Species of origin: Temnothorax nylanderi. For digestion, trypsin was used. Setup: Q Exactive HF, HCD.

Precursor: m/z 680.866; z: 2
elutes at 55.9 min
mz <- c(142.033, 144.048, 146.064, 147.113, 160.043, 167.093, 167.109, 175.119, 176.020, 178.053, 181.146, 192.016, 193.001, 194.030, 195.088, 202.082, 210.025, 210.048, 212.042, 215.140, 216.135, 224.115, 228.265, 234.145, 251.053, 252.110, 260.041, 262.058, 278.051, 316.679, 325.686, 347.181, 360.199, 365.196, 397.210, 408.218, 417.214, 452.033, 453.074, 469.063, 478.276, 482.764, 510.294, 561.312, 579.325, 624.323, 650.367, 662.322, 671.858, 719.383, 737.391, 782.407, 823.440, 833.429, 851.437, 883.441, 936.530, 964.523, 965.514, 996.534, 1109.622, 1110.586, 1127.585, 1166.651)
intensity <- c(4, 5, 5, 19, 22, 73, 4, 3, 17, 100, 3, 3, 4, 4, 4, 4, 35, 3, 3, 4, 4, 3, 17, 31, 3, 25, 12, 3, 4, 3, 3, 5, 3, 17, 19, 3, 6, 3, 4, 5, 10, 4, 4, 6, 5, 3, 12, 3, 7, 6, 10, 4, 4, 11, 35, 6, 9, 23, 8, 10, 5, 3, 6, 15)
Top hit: H[+57.0215]GILTASNLYSK
Conf.: more likely than not
Alternatives: [+57.0215]-HGILTASNLYSK [less likely]
Source protein: Transferrin (DBV15_00836, A0A4S2KKH7)
Protein positions: 651-662
Observed mass: 1359.717 Da
Assignments (top candidate): 147.113 y1, 167.093 a1, 202.082 internal SN, 215.140 internal LT, 216.135 y2-H2O, 224.115 a2, 234.145 y2, 252.110 b2, 316.679 b6-H2O²⁺, 325.686 b6²⁺, 347.181 b3-H2O, 360.199 b7-H2O²⁺, 365.196 b3, 397.210 y3, 417.214 b8-H2O²⁺, 478.276 b4, 482.764 b9²⁺, 510.294 y4, 561.312 b5-H2O, 579.325 b5, 650.367 b6, 671.858 precursor-H2O²⁺, 719.383 b7-H2O, 737.391 b7, 782.407 y7, 823.440 a8, 833.429 b8-H2O, 851.437 b8, 883.441 y8, 936.530 a9, 964.523 b9, 996.534 y9, 1109.622 y10, 1127.585 b10, 1166.651 y11